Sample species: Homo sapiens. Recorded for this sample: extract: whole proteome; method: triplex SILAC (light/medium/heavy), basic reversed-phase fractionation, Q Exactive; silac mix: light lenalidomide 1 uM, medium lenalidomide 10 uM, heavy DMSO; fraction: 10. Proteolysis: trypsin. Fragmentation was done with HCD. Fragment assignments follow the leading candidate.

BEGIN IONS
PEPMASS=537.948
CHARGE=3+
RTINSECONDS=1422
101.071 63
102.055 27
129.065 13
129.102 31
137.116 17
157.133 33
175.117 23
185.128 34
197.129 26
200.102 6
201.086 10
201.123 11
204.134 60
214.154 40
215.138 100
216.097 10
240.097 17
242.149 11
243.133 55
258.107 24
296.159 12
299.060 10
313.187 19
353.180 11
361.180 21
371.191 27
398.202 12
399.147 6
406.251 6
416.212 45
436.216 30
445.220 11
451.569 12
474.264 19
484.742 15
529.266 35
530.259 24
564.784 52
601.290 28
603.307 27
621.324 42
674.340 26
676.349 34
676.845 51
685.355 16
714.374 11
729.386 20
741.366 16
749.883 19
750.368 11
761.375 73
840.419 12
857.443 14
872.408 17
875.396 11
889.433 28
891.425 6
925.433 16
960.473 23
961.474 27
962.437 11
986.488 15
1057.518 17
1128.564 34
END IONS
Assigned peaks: y2 +GK 204.134, y4 +PD 416.212, y5 +N 530.259, y6 +A 601.290, y7 +K 729.386, y8 +Q 857.443, y9 +E 986.488, y10 +A 1057.518, y10++ 529.266, y11 +A 1128.564, y11++ 564.784, y12++ +I 621.324, y13++ +Q 685.355, y14++ +E 749.883, b2 +LE 243.133, b3 +Q 371.191, y1-H2O 129.102, y4-H2O 398.202, y8-NH3 840.419, y9-H2O++ 484.742, y13-H2O++ 676.349, y13-NH3++ 676.845, y14-NH3++ 741.366, b3-H2O 353.180, a2 215.138, int IA-CO 157.133, int IA 185.128, int AE 201.086, int QI-CO 214.154, int EQ-H2O 240.097, int QI 242.149, int EQ 258.107, int QIA 313.187, Imm-Q 101.071, Imm-E 102.055
Top candidate: LEQIAAEQKANPDGK
Probability correct: 0.99
Could also be: none in contention
Modified residues: none
Molecular formula: C68H114N20O25
Monoisotopic mass: 1610.8264 Da
Share of listed intensity explained: 67%
Taxon: Homo sapiens
Order taken from the database: P12-D13, G14-K15